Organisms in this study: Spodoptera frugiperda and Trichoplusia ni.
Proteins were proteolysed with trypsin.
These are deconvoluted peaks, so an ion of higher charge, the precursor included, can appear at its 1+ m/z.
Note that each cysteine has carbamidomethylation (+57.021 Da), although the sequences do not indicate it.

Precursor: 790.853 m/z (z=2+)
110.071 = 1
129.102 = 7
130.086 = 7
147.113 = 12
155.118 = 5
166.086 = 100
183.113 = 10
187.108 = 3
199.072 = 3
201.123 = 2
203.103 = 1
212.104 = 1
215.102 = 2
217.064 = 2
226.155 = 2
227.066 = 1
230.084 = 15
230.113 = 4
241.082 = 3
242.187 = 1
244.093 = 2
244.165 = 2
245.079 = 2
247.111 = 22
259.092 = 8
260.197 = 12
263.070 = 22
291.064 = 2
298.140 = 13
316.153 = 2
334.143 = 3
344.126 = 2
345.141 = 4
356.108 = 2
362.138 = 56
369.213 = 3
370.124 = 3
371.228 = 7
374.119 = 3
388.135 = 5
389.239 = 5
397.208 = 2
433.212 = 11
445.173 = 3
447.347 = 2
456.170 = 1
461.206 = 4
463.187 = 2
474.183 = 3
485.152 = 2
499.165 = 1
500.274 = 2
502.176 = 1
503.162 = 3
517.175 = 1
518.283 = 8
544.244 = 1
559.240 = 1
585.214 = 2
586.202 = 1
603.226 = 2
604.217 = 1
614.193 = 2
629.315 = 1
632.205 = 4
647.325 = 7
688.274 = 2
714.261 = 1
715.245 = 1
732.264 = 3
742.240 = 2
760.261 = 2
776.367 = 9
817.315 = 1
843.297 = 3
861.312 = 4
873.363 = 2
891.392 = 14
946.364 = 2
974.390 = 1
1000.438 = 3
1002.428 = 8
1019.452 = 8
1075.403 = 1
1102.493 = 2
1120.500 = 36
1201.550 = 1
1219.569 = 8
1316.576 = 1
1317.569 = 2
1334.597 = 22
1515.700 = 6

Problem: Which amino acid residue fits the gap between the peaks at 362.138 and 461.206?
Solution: Spacing 99.068 -> valine (V), residue mass 99.068.

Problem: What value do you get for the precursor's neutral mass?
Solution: Take the m/z, subtract 1.00728, multiply what remains by 2, and you get 1579.691 Da.

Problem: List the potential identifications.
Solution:
#1 VM(ox)DVTQDEEEEIK (confident, 99%)

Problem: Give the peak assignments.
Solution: b3 362.138, y9 1120.500, internal-M(ox)D 263.070, b2 247.111, y11 1334.597, y7 891.392, b3-CH4SO 298.140, y2 260.197, y1 147.113, a4 433.212, b2-CH4SO 183.113, y6 776.367, y4 518.283, y8-NH3 1002.428, y8 1019.452, y10 1219.569, internal-EE 259.092, y5 647.325, y1-H2O 129.102, y3-H2O 371.228, y1-NH3 130.086, y3 389.239, internal-EEE 388.135, b4 461.206, internal-TQD 345.141, internal-TQ 230.113, internal-EE-H2O 241.082, internal-DV-CO 187.108, a3 334.143, internal-DEE 374.119, internal-DEEE 503.162, internal-TQDE 474.183, internal-EEE-H2O 370.124, b3-H2O 344.126, internal-DVT 316.153, y4-H2O 500.274, y11-NH3 1317.569, internal-DV 215.102, internal-DEE-H2O 356.108, b4-CH4SO 397.208, y9-H2O 1102.493, internal-M(ox)DVT 463.187, internal-VT 201.123, internal-QD 244.093, y10-H2O 1201.550, y5-H2O 629.315, y2-H2O 242.187, internal-QDEE 502.176, y11-H2O 1316.576, internal-TQ-H2O 212.104, internal-EEEE 517.175, b5-H2O 544.244

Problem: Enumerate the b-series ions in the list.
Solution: b2, b3 and b4.

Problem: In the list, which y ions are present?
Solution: y1, y2, y3, y4, y5, y6, y7, y8, y9, y10 and y11.